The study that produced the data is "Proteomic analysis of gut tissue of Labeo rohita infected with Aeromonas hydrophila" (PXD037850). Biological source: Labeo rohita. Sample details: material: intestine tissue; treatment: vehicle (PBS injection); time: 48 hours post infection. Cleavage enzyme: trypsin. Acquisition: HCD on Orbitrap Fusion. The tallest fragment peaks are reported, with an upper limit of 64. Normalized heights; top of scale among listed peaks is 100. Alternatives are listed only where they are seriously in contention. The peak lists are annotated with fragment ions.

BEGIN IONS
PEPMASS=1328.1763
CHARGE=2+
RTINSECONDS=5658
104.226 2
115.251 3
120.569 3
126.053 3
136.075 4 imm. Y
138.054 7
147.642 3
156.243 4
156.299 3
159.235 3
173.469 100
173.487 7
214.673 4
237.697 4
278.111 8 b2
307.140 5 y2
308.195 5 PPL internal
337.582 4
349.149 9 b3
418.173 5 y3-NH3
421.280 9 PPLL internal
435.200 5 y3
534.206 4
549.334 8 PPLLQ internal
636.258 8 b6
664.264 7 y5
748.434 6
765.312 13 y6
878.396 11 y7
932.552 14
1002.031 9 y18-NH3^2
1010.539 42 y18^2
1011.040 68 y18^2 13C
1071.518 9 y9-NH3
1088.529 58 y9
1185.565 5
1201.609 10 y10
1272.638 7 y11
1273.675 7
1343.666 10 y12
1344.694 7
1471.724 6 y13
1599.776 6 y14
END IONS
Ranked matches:
1) YNAADTPPLLQQAALPLLTNDQC[Carbamidomethyl]K - fairly confident, 90%
Modifications: carbamidomethylation on C23
Elemental formula: C116H187N31O38S
Calculated mass: 2654.3374 Da
Precursor error: +0.2 ppm
Bond coverage: 14 of 23
Observed mass: 2654.338 Da
Order not fixed by the main ion series: Y1-N2, A4-T6, P7-L10, P16-L17, N20-D21, C23-K24